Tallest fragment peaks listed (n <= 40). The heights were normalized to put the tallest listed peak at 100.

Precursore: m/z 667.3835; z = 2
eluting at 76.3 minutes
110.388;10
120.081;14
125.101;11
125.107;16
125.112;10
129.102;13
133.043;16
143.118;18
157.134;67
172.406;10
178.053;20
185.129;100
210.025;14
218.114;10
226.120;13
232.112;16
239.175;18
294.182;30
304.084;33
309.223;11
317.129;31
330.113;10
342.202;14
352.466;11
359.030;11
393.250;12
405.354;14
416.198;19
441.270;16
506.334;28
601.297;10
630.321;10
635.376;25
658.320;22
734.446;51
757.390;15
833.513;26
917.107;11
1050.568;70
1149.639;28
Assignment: LAVGC[+57.0215]VVELVFK, very strong, 99%
Elemental formula: C62H104N14O16S; Calculated monoisotopic mass: 1332.7475 Da; Mass error: +3.7 ppm; Intensity explained: 63%; Bond coverage: 8 of 11; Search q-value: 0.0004; Observed mass: 1332.752 Da; Residues whose order the peaks leave open: L1-A2, G4-C5, F11-K12
Peak assignments:
110.388;10 [none]
120.081;14 [Imm-F]
125.101;11 [none]
125.107;16 [none]
125.112;10 [none]
129.102;13 [y1-H2O]
133.043;16 [Imm-C(cam)]
143.118;18 [none]
157.134;67 [a2]
172.406;10 [none]
178.053;20 [none]
185.129;100 [b2]
210.025;14 [none]
218.114;10 [none]
226.120;13 [none]
232.112;16 [none]
239.175;18 [none]
294.182;30 [y2]
304.084;33 [none]
309.223;11 [none]
317.129;31 [int VGC[+57.0215]]
330.113;10 [none]
342.202;14 [int VEL]
352.466;11 [none]
359.030;11 [none]
393.250;12 [y3]
405.354;14 [none]
416.198;19 [int VGC[+57.0215]V]
441.270;16 [int VVEL]
506.334;28 [y4]
601.297;10 [none]
630.321;10 [none]
635.376;25 [y5]
658.320;22 [none]
734.446;51 [y6]
757.390;15 [none]
833.513;26 [y7]
917.107;11 [none]
1050.568;70 [y9]
1149.639;28 [y10]

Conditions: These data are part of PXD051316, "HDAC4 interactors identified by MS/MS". The sample analysed here came from Homo sapiens. The proteins underwent trypsin digestion. Fragmentation technique: HCD.